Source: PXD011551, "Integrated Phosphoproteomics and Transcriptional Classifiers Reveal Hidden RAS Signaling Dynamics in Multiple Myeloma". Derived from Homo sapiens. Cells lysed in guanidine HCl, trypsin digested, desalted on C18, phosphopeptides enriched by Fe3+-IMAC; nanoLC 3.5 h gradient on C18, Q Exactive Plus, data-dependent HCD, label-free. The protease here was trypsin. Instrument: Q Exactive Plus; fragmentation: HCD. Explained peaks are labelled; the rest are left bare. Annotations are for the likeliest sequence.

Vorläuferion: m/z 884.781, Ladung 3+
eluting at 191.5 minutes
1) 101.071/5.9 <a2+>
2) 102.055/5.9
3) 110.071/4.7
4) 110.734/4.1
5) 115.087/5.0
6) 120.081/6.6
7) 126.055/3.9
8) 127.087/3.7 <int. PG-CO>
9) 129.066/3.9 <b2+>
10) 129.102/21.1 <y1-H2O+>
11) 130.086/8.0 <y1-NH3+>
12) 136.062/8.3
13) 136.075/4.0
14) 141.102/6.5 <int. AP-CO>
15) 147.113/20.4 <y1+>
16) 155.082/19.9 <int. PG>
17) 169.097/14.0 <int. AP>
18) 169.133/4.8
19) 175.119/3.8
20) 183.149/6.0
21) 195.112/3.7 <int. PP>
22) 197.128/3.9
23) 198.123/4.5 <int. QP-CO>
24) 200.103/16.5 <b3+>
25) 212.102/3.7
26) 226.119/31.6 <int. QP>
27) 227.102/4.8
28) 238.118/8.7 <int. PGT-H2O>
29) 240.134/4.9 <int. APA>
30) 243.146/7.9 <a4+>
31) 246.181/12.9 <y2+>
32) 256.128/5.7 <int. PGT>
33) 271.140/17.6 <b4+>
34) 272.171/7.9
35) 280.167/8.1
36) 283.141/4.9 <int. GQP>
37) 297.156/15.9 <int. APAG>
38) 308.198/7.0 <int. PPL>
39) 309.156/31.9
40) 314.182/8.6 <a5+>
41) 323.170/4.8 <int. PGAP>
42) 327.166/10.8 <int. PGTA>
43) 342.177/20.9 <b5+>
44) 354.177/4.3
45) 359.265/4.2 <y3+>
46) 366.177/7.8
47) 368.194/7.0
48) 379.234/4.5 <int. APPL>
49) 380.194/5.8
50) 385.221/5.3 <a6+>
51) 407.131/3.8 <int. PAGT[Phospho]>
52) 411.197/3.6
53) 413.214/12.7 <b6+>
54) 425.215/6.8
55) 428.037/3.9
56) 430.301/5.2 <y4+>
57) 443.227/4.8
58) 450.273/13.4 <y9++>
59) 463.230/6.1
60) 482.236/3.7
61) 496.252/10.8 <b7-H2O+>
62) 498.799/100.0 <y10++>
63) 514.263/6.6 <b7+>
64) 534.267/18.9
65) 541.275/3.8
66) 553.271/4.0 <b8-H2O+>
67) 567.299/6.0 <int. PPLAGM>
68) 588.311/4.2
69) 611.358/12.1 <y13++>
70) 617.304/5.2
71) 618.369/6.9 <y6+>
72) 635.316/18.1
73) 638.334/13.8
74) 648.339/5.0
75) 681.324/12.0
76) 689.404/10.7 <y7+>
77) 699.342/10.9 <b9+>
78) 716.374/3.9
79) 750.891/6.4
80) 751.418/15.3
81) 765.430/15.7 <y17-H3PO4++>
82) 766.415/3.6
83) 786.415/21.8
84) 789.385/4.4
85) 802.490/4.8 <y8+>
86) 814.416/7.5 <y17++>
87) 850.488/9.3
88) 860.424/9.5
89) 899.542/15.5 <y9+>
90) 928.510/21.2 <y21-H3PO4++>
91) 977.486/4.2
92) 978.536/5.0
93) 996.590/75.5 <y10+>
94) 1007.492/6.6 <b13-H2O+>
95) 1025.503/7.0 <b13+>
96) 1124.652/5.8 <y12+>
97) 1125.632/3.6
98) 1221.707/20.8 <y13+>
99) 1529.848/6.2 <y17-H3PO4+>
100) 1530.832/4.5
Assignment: GAAAAATGQPGTAPAGT[Phospho]PGAPPLAGMAIVK
Conf.: near certain, 99%
Competing matches: none
Mods: phosphorylation on T17
Elemental formula: C112H187N32O38PS
Monoisotopic mass: 2651.3142 Da
Explained intensity: 67%
Bond coverage: 19 of 29
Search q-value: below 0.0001
Taxon: Homo sapiens
Neutral mass: 2651.321 Da